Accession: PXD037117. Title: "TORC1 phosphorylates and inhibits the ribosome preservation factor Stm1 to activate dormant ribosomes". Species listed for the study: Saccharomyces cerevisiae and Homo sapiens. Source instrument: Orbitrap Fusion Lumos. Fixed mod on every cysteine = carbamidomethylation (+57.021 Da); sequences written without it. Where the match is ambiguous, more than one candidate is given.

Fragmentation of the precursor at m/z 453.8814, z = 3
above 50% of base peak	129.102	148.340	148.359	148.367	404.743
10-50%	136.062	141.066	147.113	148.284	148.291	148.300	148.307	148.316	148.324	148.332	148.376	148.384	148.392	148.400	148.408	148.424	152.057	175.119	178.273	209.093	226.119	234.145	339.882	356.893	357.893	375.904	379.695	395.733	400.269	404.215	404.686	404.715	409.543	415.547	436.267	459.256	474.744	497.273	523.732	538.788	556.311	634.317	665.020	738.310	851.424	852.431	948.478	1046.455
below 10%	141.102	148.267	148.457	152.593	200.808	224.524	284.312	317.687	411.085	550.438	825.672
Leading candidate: ANKPPES(ph)PPQSK
Confidence: confident, 99%
Formula: C55H91N16O22P
Calculated mass: 1358.6231 Da
Residues the ladder does not order: A1-K3, P4-S7, P9-Q10
Fragment assignments:
y1-H2O 129.102
y1 147.113
y2 234.145
y4 459.256
y9-H3PO4++ 474.744
y9++ 523.732
y10-H3PO4++ 538.788
y5 556.311
y8-H3PO4 851.424
y8-H3PO4 13C 852.431
y9-H3PO4 948.478
y9 1046.455